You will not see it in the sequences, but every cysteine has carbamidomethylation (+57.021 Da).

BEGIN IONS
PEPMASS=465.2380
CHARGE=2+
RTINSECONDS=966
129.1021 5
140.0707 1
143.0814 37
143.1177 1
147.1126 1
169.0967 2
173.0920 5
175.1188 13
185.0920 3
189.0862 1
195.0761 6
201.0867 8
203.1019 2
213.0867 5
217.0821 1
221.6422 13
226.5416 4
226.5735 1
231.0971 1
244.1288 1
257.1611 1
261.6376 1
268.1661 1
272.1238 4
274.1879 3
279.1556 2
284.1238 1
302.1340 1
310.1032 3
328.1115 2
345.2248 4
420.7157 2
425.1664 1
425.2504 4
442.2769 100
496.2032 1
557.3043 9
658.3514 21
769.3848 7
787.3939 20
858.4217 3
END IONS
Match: AAETDPAVR
ID confidence: 99%
Modified residues: none; Source protein: ABC-type dipeptide transport system, periplasmic component (Ferpe_0761, H9UBI5); Location: 553-561; Species: Fervidobacterium pennivorans; Measured neutral mass: 928.461 Da; Order taken from the database: none
Fragment annotation: 442.2769 [y_4] | 143.0814 [b_2] | 658.3514 [y_6] | 787.3939 [y_7] | 175.1188 [y_1] | 221.6422 [y_4^2] | 557.3043 [y_5] | 201.0867 [int AE] | 769.3848 [y_7-H2O] | 173.0920 [int AE-CO] | 213.0867 [int DP] | 272.1238 [b_3] | 425.2504 [y_4-NH3] | 345.2248 [y_3] | 185.0920 [int DP-CO] | 274.1879 [y_2] | 169.0967 [int PA] | 420.7157 [y_8-H2O^2] | 203.1019 [int ET-CO] | 279.1556 [y_5^2] | 231.0971 [int ET] | 257.1611 [y_2-NH3] | 244.1288 [a_3] | 284.1238 [int DPA] | 268.1661 [int PAV] | 217.0821 [int TD] | 189.0862 [int TD-CO] | 302.1340 [int AET]

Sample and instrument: Sample organism: Fervidobacterium pennivorans DSM 9078. The sample: strain: DSM 9078; genome: CP003260. Protein digestion was performed with trypsin. For these measurements the instrument was Orbitrap Exploris 480.